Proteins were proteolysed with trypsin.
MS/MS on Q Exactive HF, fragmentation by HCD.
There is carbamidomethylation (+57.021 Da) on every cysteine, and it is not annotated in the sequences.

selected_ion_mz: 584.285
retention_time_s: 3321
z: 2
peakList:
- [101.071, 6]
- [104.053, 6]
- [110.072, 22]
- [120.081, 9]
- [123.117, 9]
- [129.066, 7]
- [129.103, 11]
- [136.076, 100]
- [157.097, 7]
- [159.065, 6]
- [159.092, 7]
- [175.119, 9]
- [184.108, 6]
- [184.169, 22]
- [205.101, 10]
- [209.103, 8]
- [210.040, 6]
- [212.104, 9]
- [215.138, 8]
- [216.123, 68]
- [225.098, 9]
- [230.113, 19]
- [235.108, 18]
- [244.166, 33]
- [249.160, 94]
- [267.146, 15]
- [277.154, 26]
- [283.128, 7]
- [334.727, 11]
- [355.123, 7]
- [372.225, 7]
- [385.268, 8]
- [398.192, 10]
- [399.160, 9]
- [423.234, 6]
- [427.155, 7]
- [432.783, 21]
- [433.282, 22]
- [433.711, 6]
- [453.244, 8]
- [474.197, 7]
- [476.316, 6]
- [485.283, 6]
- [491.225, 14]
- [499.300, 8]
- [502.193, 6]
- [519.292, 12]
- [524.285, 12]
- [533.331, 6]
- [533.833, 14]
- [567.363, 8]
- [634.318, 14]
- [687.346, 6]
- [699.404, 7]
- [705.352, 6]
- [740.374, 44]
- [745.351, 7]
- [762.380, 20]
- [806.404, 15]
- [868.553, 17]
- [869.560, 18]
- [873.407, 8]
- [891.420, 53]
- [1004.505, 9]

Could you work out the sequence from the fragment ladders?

The 2+ precursor at m/z 584.285 corresponds to a neutral mass of 1166.555 Da.

The y ladder begins at 19.018 (water plus a proton) and is read from the C-terminus:
y2 244.166: +225.148 = a mass that would fit K + P
y3 372.225: +128.059 = Q
y4 519.292: +147.067 = F
y5 634.318: +115.026 = D
y6 762.380: +128.062 = Q
y7 891.420: +129.040 = E
y8 1004.505: +113.085 = L/I
How far from the last y ion to MH+? 163.06 = Y

The steps fix YLEQDFQ[225.148 Da], where a mass stands for residues that they leave open. I and L are not distinguished.

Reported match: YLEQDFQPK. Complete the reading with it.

225.148 = PK (calculated 225.148)
Peptide mass: 1166.561 Da (calculated).

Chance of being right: 99%
Peak labels:
ion	m/z
y2+	244.166
y3+	372.225
y4+	519.292
y5+	634.318
y6+	762.380
y7+	891.420
y8+	1004.505
b2+	277.154
y1-H2O+	129.103
y6-NH3+	745.351
y7-H2O+	873.407
a2+	249.160
immonium Q	101.071
immonium F	120.081
immonium Y	136.076